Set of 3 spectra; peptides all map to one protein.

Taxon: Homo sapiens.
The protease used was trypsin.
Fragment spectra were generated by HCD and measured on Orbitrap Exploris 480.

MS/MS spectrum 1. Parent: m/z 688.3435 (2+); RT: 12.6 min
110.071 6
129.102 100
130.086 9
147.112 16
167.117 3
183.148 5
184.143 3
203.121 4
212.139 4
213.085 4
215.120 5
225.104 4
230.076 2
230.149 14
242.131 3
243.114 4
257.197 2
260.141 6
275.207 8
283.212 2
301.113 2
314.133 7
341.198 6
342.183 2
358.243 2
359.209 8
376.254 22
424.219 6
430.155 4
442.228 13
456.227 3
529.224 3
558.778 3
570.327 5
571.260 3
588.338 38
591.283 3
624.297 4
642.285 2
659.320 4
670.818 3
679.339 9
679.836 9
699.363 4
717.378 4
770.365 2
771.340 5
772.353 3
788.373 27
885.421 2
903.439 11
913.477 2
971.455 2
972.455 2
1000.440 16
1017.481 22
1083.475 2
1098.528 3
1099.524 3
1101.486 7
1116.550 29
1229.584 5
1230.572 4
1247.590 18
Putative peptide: KMVNDAEPDTKK
Match confidence: secure
Ions assigned:
ion	m/z
y(1)-H2O	129.10
y(1)-NH3	130.09
y(1)	147.11
TK-H2O internal	212.14
PD internal	213.09
ND internal	230.08
TK internal	230.15
b(2)-H2O	242.13
b(2)-NH3	243.11
y(2)-H2O	257.20
b(2)	260.14
y(2)	275.21
NDA internal	301.11
PDT internal	314.13
b(3)-H2O	341.20
b(3)-NH3	342.18
y(3)-H2O	358.24
b(3)	359.21
y(3)	376.25
NDAE internal	430.16
PDTK internal	442.23
b(4)-NH3	456.23
y(10)++	558.78
y(5)-H2O	570.33
b(5)-NH3	571.26
y(5)	588.34
y(11)++	624.30
b(6)-NH3	642.29
b(6)	659.32
precursor-H2O++	679.34
precursor-NH3++	679.84
y(6)-H2O	699.36
y(6)	717.38
b(7)-NH3	771.34
b(8)	885.42
y(8)	903.44
b(9)	1000.44
y(9)	1017.48
b(10)-H2O	1083.48
y(10)-H2O	1098.53
y(10)-NH3	1099.52
b(10)	1101.49
y(10)	1116.55
b(11)	1229.58
y(11)-NH3	1230.57
y(11)	1247.59

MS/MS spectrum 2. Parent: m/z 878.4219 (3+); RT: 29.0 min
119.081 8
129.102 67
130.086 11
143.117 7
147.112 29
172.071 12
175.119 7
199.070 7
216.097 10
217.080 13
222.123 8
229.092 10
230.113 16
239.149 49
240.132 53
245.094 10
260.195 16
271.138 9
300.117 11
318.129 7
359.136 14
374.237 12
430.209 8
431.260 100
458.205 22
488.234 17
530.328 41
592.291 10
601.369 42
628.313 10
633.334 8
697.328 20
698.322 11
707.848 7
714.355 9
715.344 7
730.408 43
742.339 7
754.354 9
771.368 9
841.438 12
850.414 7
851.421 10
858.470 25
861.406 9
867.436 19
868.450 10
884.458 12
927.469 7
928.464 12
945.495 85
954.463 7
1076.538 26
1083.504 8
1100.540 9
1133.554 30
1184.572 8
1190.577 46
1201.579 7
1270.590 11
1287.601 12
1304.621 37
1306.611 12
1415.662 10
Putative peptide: QKPM[Oxidation]NVGLSETQNGGMSQEAVGNIK
Match confidence: secure
Ions assigned:
ion	m/z
y(1)-H2O	129.10
y(1)-NH3	130.09
y(1)	147.11
NG internal	172.07
SE-H2O internal	199.07
SQ internal	216.10
SE internal	217.08
NGG internal	229.09
TQ internal	230.11
b(2)-H2O	239.15
b(2)-NH3	240.13
PM[Oxidation] internal	245.09
y(2)	260.20
NVG internal	271.14
SET-H2O internal	300.12
SET internal	318.13
PM[Oxidation]N internal	359.14
y(3)	374.24
y(4)	431.26
PM[Oxidation]NV internal	458.21
y(5)	530.33
b(11)-H2O++	592.29
y(6)	601.37
PM[Oxidation]NVGL internal	628.31
b(6)-NH3	697.33
y(14)-H2O++	707.85
b(6)	714.36
y(7)	730.41
b(14)-NH3++	742.34
b(7)-NH3	754.35
b(7)	771.37
y(8)-NH3	841.44
y(8)	858.47
b(8)-NH3	867.44
b(8)	884.46
y(9)-NH3	928.46
y(9)	945.50
b(9)-NH3	954.46
y(10)	1076.54
b(10)-NH3	1083.50
b(10)	1100.54
y(11)	1133.55
b(11)-NH3	1184.57
y(12)	1190.58
b(11)	1201.58
y(13)-NH3	1287.60
y(13)	1304.62
y(14)-NH3	1415.66

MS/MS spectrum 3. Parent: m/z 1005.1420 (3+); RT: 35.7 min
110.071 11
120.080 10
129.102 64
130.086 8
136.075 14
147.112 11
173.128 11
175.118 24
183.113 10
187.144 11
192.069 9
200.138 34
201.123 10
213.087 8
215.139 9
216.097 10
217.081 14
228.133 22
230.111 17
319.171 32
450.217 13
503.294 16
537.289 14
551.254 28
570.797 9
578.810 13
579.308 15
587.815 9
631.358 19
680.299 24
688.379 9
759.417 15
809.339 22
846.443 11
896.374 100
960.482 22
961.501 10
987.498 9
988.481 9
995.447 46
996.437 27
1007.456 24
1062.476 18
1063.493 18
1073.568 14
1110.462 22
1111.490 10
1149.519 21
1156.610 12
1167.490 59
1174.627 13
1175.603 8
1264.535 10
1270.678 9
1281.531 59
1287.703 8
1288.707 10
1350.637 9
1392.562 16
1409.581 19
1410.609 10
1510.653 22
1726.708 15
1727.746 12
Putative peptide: NLKFQGASNLTLSETQNGDVSEETMGSR
Match confidence: secure
Ions assigned:
ion	m/z
F immonium	120.08
LS-CO internal	173.13
y(1)	175.12
LS-H2O internal	183.11
LT-CO internal	187.14
a(2)	200.14
LS internal	201.12
LT internal	215.14
GAS internal	216.10
SE internal	217.08
b(2)	228.13
TQ internal	230.11
y(3)	319.17
y(4)	450.22
b(4)	503.29
b(10)++	537.29
y(5)	551.25
b(11)-H2O++	578.81
b(11)-NH3++	579.31
b(11)++	587.82
b(5)	631.36
y(6)	680.30
b(6)	688.38
b(7)	759.42
y(7)	809.34
b(8)	846.44
y(8)	896.37
b(9)	960.48
y(9)	995.45
b(10)	1073.57
y(10)	1110.46
b(11)-H2O	1156.61
y(11)	1167.49
b(11)	1174.63
b(12)-NH3	1270.68
y(12)	1281.53
b(12)	1287.70
b(12) isotope	1288.71
y(13)-NH3	1392.56
y(13)	1409.58
y(14)	1510.65
y(16)	1726.71

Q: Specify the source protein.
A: ATP-dependent RNA helicase DDX18 (DDX18, Q9NVP1).

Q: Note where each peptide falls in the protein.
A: NLKFQGASNLTLSETQNGDVSEETMGSR (24-51), QKPMNVGLSETQNGGMSQEAVGNIK (58-82), KMVNDAEPDTKK (116-127).

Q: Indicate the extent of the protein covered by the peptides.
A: The sequence coverage is 65 of 670 residues, equal to 10%.